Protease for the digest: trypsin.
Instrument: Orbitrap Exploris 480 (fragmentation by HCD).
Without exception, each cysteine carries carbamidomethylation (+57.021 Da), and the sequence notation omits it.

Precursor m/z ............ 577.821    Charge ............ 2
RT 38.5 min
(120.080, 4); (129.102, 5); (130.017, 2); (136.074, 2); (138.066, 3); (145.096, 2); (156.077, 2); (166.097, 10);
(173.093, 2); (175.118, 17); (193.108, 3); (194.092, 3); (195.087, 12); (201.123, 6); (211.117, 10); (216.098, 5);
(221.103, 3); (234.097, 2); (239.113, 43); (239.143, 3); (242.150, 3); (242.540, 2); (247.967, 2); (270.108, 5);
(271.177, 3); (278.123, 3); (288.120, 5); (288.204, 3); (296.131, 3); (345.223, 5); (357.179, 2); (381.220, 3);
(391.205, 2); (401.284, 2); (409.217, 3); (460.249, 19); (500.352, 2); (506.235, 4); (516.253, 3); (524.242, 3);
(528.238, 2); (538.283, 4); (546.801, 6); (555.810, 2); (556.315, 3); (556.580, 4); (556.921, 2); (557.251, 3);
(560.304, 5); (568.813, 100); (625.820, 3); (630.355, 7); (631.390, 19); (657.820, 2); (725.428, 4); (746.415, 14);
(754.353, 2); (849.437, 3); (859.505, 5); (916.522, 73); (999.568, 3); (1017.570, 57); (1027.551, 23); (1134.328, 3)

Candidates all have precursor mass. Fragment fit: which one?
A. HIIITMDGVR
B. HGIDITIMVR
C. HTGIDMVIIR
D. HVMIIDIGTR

HTGIDMVIIR, option C. The b and y ions that match come to 2 for A, 3 for B, 14 for C and 2 for D.

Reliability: 99%
What each peak is: 175.118 is y_1, 211.117 is a_2, 221.103 is b_2-H2O, 239.113 is b_2, 271.177 is y_2-NH3, 278.123 is b_3-H2O, 288.204 is y_2, 296.131 is b_3, 381.220 is a_4, 391.205 is b_4-H2O, 401.284 is y_3, 409.217 is b_4, 500.352 is y_4, 506.235 is b_5-H2O, 524.242 is b_5, 568.813 is prec-H2O²⁺, 631.390 is y_5, 746.415 is y_6, 754.353 is b_7, 859.505 is y_7, 916.522 is y_8, 999.568 is y_9-H2O, 1017.570 is y_9